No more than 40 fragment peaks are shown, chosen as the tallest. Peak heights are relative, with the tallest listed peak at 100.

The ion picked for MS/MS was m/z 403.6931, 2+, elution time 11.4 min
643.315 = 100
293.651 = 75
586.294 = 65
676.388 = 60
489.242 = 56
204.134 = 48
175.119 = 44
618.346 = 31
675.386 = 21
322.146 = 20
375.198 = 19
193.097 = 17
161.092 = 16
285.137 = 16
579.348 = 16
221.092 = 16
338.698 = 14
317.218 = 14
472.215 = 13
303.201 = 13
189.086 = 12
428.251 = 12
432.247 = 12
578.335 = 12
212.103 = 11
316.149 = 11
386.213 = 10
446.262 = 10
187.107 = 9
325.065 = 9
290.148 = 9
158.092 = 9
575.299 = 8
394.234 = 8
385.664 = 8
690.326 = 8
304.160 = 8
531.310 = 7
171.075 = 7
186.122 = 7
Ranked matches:
1. YGPNAER [very strong, 99%]
Molecular formula: C34H51N11O12
Precursor mass error: -0.3 ppm
Share of listed intensity explained: 53%
Backbone bonds with an ion: 6 of 6
Precursor neutral mass: 805.372 Da
Assigned peaks: y1 = 175.119 | y2 = 304.160 | y3 = 375.198 | y4 = 489.242 | y5 = 586.294 | y5^2 = 293.651 | y6 = 643.315 | b2 = 221.092 | y1-NH3 = 158.092 | y4-NH3 = 472.215 | y5-NH3^2 = 285.137 | a2 = 193.097 | a3 = 290.148 | internal PN = 212.103

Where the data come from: Source organism: Nicotiana benthamiana. Experimental condition: material: leaf; treatment: AZD-8055 (TOR inhibitor); dose: 10 µM. Digested with trypsin. The measurements used Q Exactive as the mass spectrometer and HCD for fragmentation.